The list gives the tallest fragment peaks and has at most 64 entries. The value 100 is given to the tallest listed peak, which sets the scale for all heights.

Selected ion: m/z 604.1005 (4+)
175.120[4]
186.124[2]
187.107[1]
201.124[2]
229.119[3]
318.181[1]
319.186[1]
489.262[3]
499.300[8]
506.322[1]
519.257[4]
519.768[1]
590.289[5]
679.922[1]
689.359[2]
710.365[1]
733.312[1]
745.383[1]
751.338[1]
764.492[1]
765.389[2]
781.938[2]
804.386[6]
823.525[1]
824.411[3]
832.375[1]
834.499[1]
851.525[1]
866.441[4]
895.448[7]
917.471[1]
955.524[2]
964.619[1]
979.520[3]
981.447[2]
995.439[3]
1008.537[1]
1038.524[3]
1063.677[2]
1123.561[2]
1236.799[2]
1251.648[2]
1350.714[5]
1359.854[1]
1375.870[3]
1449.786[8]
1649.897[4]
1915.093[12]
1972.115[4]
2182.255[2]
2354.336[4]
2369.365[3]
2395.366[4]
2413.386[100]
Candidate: RRPLLQSIVVGRPPTEDGPLGR
Posterior probability: 90%
Other candidates: none close
Precursor error: +0.6 ppm | Intensity explained: 68% | Backbone bonds with an ion: 10 of 21 | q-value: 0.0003 | From protein: 3-octaprenyl-4-hydroxybenzoate carboxy-lyase (ubiD, A0ABY3Z3T3) | Location: 307-328 | Organism: Streptomyces rimosus
Peak labels: 2413.386 parent+, 1915.093 b17+, 1449.786 y14+, 499.300 y5+, 1350.714 y13+, 1649.897 y16+, 175.120 y1+, 1972.115 b18+, 1038.524 y10+, 1375.870 b12+, 2182.255 b20+, 1251.648 y12+, 781.938 y15++, 1063.677 b9+, 834.499 b7-NH3+, 519.768 y10++, 851.525 b7+, 679.922 b12-NH3++, 764.492 b6+, 823.525 a7+, 506.322 b4-NH3+

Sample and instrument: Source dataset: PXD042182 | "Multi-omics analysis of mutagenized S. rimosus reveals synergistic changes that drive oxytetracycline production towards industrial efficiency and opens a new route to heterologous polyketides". The specimen is from Streptomyces rimosus subsp. rimosus. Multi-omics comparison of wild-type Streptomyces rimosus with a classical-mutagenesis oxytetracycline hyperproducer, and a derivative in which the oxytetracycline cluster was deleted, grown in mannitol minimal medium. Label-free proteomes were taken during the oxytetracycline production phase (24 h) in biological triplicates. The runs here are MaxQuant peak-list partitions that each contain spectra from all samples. Sample details: material: cells. Proteins were cut into peptides with trypsin. The mass spectrometer used for acquisition was Q Exactive HF. Processing: isotope clusters collapsed and converted to charge 1; other peaks left as measured.